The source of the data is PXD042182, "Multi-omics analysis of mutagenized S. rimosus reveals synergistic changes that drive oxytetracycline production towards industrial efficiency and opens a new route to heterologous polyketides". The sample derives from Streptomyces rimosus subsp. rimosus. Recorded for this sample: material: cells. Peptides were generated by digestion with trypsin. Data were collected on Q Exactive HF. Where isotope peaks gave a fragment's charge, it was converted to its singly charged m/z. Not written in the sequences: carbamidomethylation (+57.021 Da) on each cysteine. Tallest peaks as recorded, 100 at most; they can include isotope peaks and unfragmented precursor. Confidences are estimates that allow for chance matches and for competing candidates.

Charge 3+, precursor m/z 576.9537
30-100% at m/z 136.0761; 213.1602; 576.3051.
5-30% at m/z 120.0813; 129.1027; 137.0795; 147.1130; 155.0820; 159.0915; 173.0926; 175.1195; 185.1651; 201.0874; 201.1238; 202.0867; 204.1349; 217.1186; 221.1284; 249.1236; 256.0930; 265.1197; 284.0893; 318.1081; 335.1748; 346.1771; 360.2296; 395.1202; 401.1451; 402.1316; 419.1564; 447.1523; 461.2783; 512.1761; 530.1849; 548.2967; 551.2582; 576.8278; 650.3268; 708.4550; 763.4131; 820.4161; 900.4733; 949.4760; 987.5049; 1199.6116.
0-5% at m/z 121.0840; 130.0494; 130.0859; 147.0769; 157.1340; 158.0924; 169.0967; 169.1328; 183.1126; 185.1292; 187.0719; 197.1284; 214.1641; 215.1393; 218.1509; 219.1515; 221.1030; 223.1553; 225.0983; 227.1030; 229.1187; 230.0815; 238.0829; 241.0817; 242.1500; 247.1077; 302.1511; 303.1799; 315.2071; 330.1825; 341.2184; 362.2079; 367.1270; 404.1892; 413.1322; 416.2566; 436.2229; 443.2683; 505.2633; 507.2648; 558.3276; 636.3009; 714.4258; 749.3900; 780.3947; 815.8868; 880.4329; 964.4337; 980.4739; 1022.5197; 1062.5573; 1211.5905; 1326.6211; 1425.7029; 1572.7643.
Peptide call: AEVTEHLEALEATMGK
Confidence: 0.99
Calculated mass: 1727.8400 Da | Mass error: -0.4 ppm | Explained intensity: 15% | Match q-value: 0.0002 | Measured neutral mass: 1727.839 Da | Order not shown by the fragments: A1-E2, V3-E5
Annotated peaks:
ion	m/z
y_1-18	129.1027
y_1-17	130.0859
y_1	147.1130
a_2	173.0926
b_2	201.0874
y_2	204.1349
y_3	335.1748
y_4	436.2229
y_5	507.2648
y_6	636.3009
y_7	749.3900
b_7	780.3947
y_8	820.4161
y_9	949.4760
b_9	980.4739
y_10	1062.5573
y_11	1199.6116